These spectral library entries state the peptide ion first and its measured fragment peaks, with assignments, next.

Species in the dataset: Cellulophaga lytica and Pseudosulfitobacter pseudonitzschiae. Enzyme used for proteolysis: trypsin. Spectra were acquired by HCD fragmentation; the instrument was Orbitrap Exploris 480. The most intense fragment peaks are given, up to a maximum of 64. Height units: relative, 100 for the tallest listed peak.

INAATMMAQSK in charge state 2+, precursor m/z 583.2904
(129.066 6.2) (129.102 23.9) [y1-H2O+] (130.086 6.8) [y1-NH3+]
(136.076 7.3) (147.059 7.1) (147.113 16.3) [y1+]
(158.092 8.7) [internal NA-CO] (171.149 63.8) (183.112 12.9)
(186.088 11.7) [internal NA] (187.145 6.6) (199.144 55.3)
(200.139 10.8) [a2+] (204.135 9.1) (211.107 13.0) [b2-NH3+]
(212.104 5.8) (227.176 7.9) (228.135 62.7) [b2+]
(234.145 12.0) [y2+] (240.099 6.5) (244.166 48.1)
(246.126 9.9) (254.150 10.6) (257.125 6.7) [internal NAA]
(274.124 8.4) (282.145 6.9) [b3-NH3+] (298.216 7.9)
(299.171 42.0) [b3+] (303.203 12.7) (325.188 26.2)
(331.142 7.7) [internal MAQ] (344.193 7.1) [y3-H2O+] (345.179 6.7) [y3-NH3+]
(347.231 6.5) (362.203 14.5) [y3+] (433.241 27.5) [y4+]
(435.193 16.1) (474.267 5.8) (475.251 11.7)
(484.728 13.4) (510.291 5.9) (511.302 6.5)
(564.282 28.4) [y5+] (565.775 8.0) (574.289 6.2) [parent-H2O++]
(638.318 9.9) (666.256 7.5) (695.331 100.0)
(706.418 20.4) (749.350 6.0) (796.370 90.8) [y7+]
(820.462 7.0) (849.412 8.9) (867.408 49.9) [y8+]
(869.383 86.4) (881.405 5.7) (920.438 6.0) [y9-H2O+]
(935.488 7.3) (938.445 74.0) [y9+] (950.469 6.0)
(968.453 84.5) (1035.476 6.3) (1052.486 41.5) [y10+]
(1067.523 6.9)
Match confidence: 0.99